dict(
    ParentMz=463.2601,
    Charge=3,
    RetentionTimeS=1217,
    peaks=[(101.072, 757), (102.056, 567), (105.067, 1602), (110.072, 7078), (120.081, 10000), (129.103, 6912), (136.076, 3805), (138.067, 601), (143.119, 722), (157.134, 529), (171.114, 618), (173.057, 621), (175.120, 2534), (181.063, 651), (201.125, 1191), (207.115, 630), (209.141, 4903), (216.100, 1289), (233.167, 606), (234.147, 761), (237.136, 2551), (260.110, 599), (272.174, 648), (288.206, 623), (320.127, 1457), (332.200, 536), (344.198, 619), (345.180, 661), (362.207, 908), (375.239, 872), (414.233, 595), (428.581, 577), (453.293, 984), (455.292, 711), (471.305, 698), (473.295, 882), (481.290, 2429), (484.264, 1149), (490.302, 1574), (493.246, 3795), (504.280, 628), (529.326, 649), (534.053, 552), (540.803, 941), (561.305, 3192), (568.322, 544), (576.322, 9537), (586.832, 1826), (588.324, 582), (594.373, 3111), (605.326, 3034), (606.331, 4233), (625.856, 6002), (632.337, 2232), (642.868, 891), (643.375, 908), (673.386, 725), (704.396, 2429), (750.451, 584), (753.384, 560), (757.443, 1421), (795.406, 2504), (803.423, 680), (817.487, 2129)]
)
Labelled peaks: 120.081 immonium F, 576.322 y10^2+, 110.072 immonium H, 625.856 y11^2+, 209.141 a2, 237.136 b2, 175.120 y1, 484.264 y8^2+, 540.803 y9^2+, 673.386 y6, 803.423 y7-17, 529.326 y4, 568.322 b5, 332.200 internal-ALF
Leading candidate: HVALFFGSPTRR
Confidence: 99%
Calculated mass: 1386.7521 Da; Backbone bonds with an ion: 8 of 11; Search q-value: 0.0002; Protein: 4-hydroxybutyrate coenzyme A transferase (DEACI_3471, A0A8S0X752); Taxon: Acididesulfobacillus acetoxydans
Likely co-fragmented peptide: RPNLIYAGESIR/3 at m/z 463.60, with 288.206 y2, 375.239 y3, 481.290 b4, 504.280 y4, 561.305 y5, 594.373 b5, 632.337 y6, 757.443 b6, 795.406 y7

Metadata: The sample was taken from Acididesulfobacillus acetoxydans. The proteins were cleaved with trypsin. Fragmentation by HCD; spectra measured on Orbitrap Exploris 480.